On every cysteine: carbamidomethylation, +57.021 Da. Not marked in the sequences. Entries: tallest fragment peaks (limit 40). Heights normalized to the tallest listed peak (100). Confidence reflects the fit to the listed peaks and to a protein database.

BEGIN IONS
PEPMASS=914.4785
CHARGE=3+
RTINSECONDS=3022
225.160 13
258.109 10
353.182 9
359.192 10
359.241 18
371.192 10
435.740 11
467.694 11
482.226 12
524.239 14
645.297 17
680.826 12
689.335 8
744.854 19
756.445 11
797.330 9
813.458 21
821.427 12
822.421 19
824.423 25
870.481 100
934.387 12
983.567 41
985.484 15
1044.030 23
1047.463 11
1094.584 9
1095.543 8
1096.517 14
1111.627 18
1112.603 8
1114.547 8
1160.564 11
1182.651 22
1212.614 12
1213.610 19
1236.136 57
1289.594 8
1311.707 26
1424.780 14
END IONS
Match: unidentified

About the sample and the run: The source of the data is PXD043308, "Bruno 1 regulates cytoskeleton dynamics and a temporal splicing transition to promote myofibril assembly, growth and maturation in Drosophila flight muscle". The sample was sourced from Drosophila melanogaster. Experimental condition: material: flight muscle. Protease used: trypsin. The instrument was Q Exactive HF, and the fragmentation method was HCD.